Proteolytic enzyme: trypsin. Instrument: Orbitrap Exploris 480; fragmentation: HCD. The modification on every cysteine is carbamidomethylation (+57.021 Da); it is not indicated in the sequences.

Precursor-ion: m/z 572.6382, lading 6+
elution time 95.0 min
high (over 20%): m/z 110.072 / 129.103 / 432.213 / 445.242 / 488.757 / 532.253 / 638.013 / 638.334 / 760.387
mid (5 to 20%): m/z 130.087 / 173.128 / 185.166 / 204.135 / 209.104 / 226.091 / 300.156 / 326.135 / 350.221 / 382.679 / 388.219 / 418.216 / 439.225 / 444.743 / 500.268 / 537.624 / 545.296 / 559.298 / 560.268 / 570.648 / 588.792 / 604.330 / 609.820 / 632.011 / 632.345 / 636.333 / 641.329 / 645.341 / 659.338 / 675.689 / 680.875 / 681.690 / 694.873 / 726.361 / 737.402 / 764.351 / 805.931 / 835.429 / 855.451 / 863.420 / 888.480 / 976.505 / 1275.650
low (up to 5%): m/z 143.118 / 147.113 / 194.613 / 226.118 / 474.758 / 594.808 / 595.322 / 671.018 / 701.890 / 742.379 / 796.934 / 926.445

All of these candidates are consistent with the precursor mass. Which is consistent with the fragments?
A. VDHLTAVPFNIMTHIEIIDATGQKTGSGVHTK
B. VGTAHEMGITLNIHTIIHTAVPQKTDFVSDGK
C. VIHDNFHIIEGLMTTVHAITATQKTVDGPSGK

Answer: C, VIHDNFHIIEGLMTTVHAITATQKTVDGPSGK. The b and y ion matches total 3 for A, 3 for B and 31 for C.

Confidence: secure
Assignments:
147.113  y1
204.135  y2
388.219  y4
194.613  y4(2+)
445.242  y5
560.268  y6
659.338  y7
760.387  y8
888.480  y9
444.743  y9(2+)
559.298  y11(2+)
645.341  y13(2+)
701.890  y14(2+)
737.402  y15(2+)
805.931  y16(2+)
537.624  y16(3+)
570.648  y17(3+)
604.330  y18(3+)
638.013  y19(3+)
681.690  y20(3+)
350.221  b3
726.361  b6
863.420  b7
432.213  b7(2+)
976.505  b8
488.757  b8(2+)
545.296  b9(2+)
609.820  b10(2+)
1275.650  b11
638.334  b11(2+)
694.873  b12(2+)
129.103  y1-H2O
130.087  y1-NH3
641.329  y7-H2O
742.379  y8-H2O
636.333  y13-H2O(2+)
796.934  y16-H2O(2+)
185.166  a2
835.429  a7
209.104  internal HA
300.156  internal IEG
110.072  imm H